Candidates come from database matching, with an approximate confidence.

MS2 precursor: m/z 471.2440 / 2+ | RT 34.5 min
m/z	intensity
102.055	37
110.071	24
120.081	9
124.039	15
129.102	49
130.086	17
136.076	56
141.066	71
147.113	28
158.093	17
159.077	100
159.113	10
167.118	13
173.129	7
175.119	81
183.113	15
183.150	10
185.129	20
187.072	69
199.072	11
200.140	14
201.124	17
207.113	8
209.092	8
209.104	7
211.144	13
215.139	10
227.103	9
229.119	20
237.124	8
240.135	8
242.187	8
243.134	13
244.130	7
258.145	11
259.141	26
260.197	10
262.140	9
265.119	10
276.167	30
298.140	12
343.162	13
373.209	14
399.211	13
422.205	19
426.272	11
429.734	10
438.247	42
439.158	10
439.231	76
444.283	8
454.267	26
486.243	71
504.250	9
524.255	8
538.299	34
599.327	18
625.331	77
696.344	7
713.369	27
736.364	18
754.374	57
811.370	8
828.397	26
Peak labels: 110.071 (imm. H), 158.093 (y1-NH3), 175.119 (y1), 201.124 (a2), 229.119 (b2), 343.162 (b3), 399.211 (y3), 486.243 (y4), 599.327 (y5), 696.344 (y6-NH3), 713.369 (y6), 811.370 (y7-NH3), 828.397 (y7)
Proposed peptide: LDNISSHR, 0.99
Elemental formula: C38H64N14O14 | Precursor error: +0.9 ppm | Explained intensity: 23% | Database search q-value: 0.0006 | Protein: Outer membrane autotransporter barrel domain protein (HMPREF0397_1639, D5REK4) | Residues: 3124-3131 | Termini: one end was not made by the enzyme | Residues the ladder does not order: S6-H7

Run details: In terms of species, the sample is from Fusobacterium nucleatum subsp. nucleatum ATCC 23726. Experimental condition: strain: ATCC 23726; material: cells; genome: NZ_CP028109.1. Peptides were generated by digestion with trypsin. Data were collected with HCD fragmentation on Orbitrap Fusion.